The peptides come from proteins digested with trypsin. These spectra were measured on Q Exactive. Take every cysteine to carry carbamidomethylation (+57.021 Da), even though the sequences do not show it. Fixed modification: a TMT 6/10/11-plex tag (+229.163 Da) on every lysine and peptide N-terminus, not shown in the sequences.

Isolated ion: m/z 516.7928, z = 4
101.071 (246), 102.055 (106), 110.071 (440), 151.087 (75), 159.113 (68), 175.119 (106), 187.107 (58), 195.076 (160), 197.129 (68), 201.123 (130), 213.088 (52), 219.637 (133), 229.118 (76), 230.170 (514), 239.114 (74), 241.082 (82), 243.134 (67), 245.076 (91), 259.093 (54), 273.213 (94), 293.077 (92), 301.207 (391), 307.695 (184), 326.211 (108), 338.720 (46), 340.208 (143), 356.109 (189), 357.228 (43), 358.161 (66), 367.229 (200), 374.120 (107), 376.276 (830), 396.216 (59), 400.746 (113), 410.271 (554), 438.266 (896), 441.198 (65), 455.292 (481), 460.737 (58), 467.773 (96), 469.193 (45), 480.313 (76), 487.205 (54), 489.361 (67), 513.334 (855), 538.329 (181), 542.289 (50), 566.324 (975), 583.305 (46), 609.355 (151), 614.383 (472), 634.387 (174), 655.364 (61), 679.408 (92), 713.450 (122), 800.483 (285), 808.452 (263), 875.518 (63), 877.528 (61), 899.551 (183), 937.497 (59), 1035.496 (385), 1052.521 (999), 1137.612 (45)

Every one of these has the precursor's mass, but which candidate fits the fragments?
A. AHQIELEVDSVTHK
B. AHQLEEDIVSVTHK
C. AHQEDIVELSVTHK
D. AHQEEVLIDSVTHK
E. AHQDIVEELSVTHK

B, namely AHQLEEDIVSVTHK. Count the b and y ions that match: 15 for A, 19 for B, 12 for C, 12 for D and 12 for E.

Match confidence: near certain, 99%
Matched peaks: [(101.071, "Q immonium"), (102.055, "E immonium"), (110.071, "H immonium"), (159.113, "int(VS-28)"), (187.107, "int(VS)"), (201.123, "int(VT)"), (219.637, "b2(2+)"), (229.118, "int(DI)"), (230.170, "whole tag"), (239.114, "int(TH)"), (241.082, "int(EE-18)"), (243.134, "int(LE)"), (245.076, "int(ED)"), (259.093, "int(EE)"), (273.213, "a1"), (301.207, "b1"), (307.695, "y3(2+)"), (340.208, "b4(2+)"), (356.109, "int(EED-18)"), (357.228, "y4(2+)"), (358.161, "int(EDI)"), (374.120, "int(EED)"), (376.276, "y1"), (396.216, "b5-17(2+)"), (400.746, "y5(2+)"), (410.271, "a2"), (438.266, "b2"), (460.737, "b6-17(2+)"), (487.205, "int(LEED)"), (513.334, "y2"), (538.329, "a3"), (566.324, "b3"), (583.305, "b8(2+)"), (614.383, "y3"), (679.408, "b4"), (713.450, "y4"), (800.483, "y5"), (808.452, "b5"), (899.551, "y6"), (937.497, "b6"), (1035.496, "b7-17"), (1052.521, "b7")]